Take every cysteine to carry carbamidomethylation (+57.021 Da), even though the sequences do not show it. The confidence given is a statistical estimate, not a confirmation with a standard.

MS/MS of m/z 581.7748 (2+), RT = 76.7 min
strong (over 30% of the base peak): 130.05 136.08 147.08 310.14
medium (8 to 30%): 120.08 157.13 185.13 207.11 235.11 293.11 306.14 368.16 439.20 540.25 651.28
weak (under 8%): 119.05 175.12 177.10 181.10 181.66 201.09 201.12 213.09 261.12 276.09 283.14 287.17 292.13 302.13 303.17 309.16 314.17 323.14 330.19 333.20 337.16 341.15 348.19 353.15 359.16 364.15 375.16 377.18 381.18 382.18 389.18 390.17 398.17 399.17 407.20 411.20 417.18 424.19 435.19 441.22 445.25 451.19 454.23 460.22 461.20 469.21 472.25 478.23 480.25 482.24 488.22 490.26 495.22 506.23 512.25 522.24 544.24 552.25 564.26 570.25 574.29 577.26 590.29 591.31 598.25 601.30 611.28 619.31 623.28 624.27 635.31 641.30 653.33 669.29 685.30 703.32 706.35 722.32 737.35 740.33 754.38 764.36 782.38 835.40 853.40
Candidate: IAETGFYAYQ
Confidence: 0.99
Mods: none | Chemical formula: C55H75N11O17 | Calculated monoisotopic mass: 1161.5342 Da | Precursor mass error: +0.7 ppm | Explained intensity: 68% | Backbone bonds with an ion: 7 of 9 | Protein: Cell division protein SepF (sepF, P9WGJ5) | Measured neutral mass: 1161.535 Da | Residues the ladder does not order: I1-A2, T4-G5
Annotated peaks: F immonium = 120.08, y1-NH3 = 130.05, Y immonium = 136.08, y1 = 147.08, a2 = 157.13, b2 = 185.13, int AE = 201.09, int YA-CO = 207.11, int YA = 235.11, y2-H2O = 292.13, y2-NH3 = 293.11, int AET = 302.13, int TGF = 306.14, y2 = 310.14, b3 = 314.17, y3-NH3 = 364.15, int GFY = 368.16, y3 = 381.18, int FYA = 382.18, int YAY = 398.17, int ETGF = 435.19, int GFYA = 439.20, b5-H2O = 454.23, int TGFY = 469.21, b5 = 472.25, y4 = 544.24, a6 = 591.31, b6-H2O = 601.30, b6 = 619.31, a7 = 754.38, b7-H2O = 764.36, b7 = 782.38, b8-H2O = 835.40, b8 = 853.40

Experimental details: Sample species: Mycobacterium tuberculosis H37Rv. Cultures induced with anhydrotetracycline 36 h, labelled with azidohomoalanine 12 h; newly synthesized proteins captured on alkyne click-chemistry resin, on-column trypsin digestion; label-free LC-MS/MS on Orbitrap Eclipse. For digestion, trypsin was used. Instrument = Orbitrap Eclipse.